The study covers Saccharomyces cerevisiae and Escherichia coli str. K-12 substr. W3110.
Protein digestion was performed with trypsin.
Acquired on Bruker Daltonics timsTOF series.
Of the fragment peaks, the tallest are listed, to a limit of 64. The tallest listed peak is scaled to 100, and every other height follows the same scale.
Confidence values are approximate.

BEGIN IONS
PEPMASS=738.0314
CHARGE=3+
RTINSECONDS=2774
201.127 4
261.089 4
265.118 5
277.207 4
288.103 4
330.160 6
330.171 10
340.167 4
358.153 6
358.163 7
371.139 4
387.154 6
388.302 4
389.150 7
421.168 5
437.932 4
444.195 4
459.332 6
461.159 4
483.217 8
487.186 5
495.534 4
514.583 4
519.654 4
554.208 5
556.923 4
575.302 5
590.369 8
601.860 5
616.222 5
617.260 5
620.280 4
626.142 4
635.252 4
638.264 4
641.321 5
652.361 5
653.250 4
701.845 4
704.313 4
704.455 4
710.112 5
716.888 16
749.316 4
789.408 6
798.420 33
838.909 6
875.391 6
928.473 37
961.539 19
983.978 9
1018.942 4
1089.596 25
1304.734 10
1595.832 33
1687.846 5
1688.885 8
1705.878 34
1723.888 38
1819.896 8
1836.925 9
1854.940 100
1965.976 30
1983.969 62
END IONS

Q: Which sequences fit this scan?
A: DLEMQYETLQEELMALKK (prob. 0.99)

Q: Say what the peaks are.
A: 261.089 internal EM, 358.163 b(3), 371.139 internal EMQ-H2O, 389.150 internal EMQ, 421.168 internal QYE, 459.332 y(4), 590.369 y(5), 617.260 b(5), 652.361 y(11)(2+), 716.888 y(12)(2+), 789.408 y(13)-H2O(2+), 798.420 y(13)(2+), 961.539 y(8), 983.978 y(16)-NH3(2+), 1089.596 y(9), 1595.832 y(13), 1705.878 y(14)-H2O, 1723.888 y(14), 1836.925 y(15)-H2O, 1854.940 y(15), 1965.976 y(16)-H2O, 1983.969 y(16)

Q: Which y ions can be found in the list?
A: y4, y5, y8, y9, y11, y12, y13, y14, y15 and y16.

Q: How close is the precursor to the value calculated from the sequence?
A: Expected m/z 738.0340; deviation -3.6 ppm.

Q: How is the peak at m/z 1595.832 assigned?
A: mz=1595.832; ion=y(13); description=the last 13 residues (YETLQEELMALKK), charge 1+